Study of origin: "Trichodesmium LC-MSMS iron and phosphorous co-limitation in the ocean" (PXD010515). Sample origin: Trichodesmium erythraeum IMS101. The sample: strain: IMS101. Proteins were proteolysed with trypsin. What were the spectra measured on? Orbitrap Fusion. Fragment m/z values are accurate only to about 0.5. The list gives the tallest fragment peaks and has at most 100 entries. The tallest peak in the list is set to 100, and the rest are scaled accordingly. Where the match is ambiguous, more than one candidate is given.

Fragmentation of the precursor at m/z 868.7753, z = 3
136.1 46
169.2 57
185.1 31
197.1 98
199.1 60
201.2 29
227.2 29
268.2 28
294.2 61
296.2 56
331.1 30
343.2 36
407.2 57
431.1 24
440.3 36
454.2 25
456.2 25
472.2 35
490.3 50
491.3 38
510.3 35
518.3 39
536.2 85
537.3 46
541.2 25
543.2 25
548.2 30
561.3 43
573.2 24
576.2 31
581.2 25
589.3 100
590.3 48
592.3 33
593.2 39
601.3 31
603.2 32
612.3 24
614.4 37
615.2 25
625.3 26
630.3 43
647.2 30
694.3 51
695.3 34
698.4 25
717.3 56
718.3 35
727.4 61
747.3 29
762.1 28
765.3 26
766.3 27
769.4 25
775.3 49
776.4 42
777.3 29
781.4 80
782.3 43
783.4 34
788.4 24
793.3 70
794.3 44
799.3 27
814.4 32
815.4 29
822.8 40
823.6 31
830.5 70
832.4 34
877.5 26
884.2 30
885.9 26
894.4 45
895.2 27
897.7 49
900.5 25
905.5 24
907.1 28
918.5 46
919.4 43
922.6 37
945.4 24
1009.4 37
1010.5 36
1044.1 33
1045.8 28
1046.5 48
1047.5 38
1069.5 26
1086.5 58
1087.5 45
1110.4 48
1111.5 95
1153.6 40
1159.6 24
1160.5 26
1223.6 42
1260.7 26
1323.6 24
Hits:
1) YGDEQSLPPVPVVITDLSSAEM[Oxidation]IK | fairly high, 90%
Chemical formula: C115H186N26O40S
Mass error: +0.0 ppm
Matched intensity: 23%
Cleavages seen: 11 of 23
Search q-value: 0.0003
From protein: UDP-glucose 6-dehydrogenase (Tery_2477, Q111Y8)
Measured neutral mass: 2603.304 Da
Order taken from the database: Y1-Q5, S6-L7, P8-V10, P11-V13, S19-A20, M22-K24
Annotated peaks: y4 (536.2) | y7 (781.4) | b7 (793.3) | b10 (1086.5) | y3 (407.2) | y6 (694.3) | b7-H2O (775.3) | y10 (1110.4) | immonium Y (136.1) | b10 M+1 (1087.5) | y8 (894.4) | b7 M+1 (794.3) | y7 M+1 (782.3) | y11 (1223.6) | b5 (593.2) | y9 (1009.4) | b10-NH3 (1069.5) | a7 (765.3) | y11^2+ (612.3)